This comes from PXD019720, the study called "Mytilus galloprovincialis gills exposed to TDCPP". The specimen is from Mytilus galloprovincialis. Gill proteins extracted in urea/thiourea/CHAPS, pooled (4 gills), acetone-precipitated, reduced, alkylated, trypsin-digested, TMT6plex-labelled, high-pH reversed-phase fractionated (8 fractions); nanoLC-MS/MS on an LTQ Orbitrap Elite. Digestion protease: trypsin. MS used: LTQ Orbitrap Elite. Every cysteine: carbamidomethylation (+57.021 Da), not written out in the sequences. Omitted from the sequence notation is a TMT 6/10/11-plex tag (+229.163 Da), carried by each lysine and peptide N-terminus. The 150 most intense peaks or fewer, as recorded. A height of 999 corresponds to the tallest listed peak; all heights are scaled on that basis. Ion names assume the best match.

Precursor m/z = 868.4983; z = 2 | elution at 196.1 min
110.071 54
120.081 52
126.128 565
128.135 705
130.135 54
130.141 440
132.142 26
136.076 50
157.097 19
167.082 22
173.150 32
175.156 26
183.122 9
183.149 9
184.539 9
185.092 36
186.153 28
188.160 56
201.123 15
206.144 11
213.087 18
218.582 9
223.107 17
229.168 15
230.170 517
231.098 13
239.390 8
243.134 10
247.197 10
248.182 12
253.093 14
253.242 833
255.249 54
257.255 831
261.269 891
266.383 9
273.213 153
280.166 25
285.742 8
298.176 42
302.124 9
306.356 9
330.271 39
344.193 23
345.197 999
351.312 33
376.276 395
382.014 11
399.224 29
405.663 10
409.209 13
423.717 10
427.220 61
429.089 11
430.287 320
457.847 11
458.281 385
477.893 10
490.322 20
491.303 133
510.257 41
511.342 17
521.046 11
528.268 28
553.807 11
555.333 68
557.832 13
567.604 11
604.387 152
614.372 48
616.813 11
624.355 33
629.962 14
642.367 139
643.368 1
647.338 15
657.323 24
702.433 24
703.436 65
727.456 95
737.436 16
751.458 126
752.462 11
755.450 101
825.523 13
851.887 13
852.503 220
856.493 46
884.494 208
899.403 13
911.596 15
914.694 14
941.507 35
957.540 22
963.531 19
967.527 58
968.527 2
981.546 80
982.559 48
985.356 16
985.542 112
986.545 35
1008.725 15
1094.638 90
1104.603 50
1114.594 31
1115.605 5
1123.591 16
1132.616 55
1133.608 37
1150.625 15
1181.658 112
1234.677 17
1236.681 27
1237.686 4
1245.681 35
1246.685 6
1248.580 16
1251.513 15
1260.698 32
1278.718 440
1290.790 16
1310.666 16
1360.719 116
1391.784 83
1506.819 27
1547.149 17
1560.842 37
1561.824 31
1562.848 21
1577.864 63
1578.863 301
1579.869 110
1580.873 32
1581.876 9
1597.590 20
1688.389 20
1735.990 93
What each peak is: 376.28 = y1 +K, 491.30 = y2 +D, 604.39 = y3 +L, 751.46 = y4 +F, 852.50 = y5 +T, 981.55 = y6 +E, 1094.64 = y7 +L, 1181.66 = y8 +S, 1278.72 = y9 +P, 345.20 = b1 +D, 458.28 = b2 +L, 555.33 = b3 +P, 642.37 = b4 +S, 755.45 = b5 +L, 884.49 = b6 +E, 985.54 = b7 +T, 1132.62 = b8 +F, 1360.72 = b10 +LD, 963.53 = y6-H2O, 1260.70 = y9-H2O, 624.36 = b4-H2O, 737.44 = b5-H2O, 967.53 = b7-H2O, 1114.59 = b8-H2O, 430.29 = a2, 614.37 = a4, 727.46 = a5, 856.49 = a6, 957.54 = a7, 1735.99 = prec, 157.10 = int(PS-CO), 167.08 = int(PS-H2O), 185.09 = int(PS), 201.12 = int(SL), 213.09 = int(ET-H2O), 231.10 = int(ET), 243.13 = int(LE), 280.17 = int(LPS-H2O), 298.18 = int(LPS), 427.22 = int(PSLE), 528.27 = int(PSLET), 120.08 = F immonium, 230.17 = tag ion, 126.13 = tag reporter, 128.14 = tag reporter, 130.14 = tag reporter, 130.14 = tag reporter, 643.37 = b4 isotope, 752.46 = y4 isotope, 968.53 = b7-H2O isotope, 986.55 = b7 isotope, 1115.61 = b8-H2O isotope
Peptide call: DLPSLETFLDK (99%)
Precursor mass error: +0.6 ppm
Matched intensity: 60%
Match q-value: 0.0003
Precursor neutral mass: 1734.982 Da
Order taken from the database: none